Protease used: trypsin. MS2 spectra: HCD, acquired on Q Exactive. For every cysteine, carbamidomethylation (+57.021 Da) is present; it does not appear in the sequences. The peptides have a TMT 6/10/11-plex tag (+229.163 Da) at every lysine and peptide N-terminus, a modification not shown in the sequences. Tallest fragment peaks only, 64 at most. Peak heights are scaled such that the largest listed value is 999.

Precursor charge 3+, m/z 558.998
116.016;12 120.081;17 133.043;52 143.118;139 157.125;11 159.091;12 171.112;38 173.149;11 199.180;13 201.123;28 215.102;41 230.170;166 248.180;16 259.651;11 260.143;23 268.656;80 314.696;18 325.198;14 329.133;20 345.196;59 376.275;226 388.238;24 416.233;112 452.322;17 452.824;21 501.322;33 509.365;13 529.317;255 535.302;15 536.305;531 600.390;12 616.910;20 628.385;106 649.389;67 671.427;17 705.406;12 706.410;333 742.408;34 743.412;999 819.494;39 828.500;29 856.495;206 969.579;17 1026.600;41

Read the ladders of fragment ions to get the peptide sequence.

Precursor neutral mass is 1673.972 Da (m/z 558.998, charge state 3+).

The y series is read from the C-terminus and starts from water plus a proton (19.018):
y1 376.275: +357.257 = K(+229.16)
y2 536.305: +160.030 = C(+57.02)
y3 649.389: +113.084 = L/I
y4 706.410: +57.021 = G
y5 819.494: +113.084 = L/I
Taking the last y ion from MH+ leaves 855.49 = unidentified residues

b ladder as read from the N-terminus, with a proton (1.007) as the base:
b1 345.196: +344.189 = D with the terminal +229.16
b2 416.233: +71.037 = A
b3 529.317: +113.084 = L/I
b4 628.385: +99.068 = V
b5 743.412: +115.027 = D
b6 856.495: +113.083 = L/I
b7 969.579: +113.084 = L/I
b8 1026.600: +57.021 = G
Beyond the last b ion, up to the whole peptide (MH+, less water): 630.37 = unidentified residues

The peptide assignment is DALVDIIGICK, for which the calculated mass is 1673.979 Da. Note that the steps do not separate L from I.

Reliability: 0.99
Peak identities:
mz,ion
133.043,imm. C(cam)
143.118,int. IG-CO
171.112,int. IG
215.102,int. VD
230.170,whole tag
260.143,y2-NH3++
268.656,y2++
325.198,y3++
345.196,b1
376.275,y1
388.238,a2
416.233,b2
501.322,a3
529.317,b3
536.305,y2
600.390,a4
628.385,b4
649.389,y3
706.410,y4
743.412,b5
819.494,y5
828.500,a6
856.495,b6
969.579,b7
1026.600,b8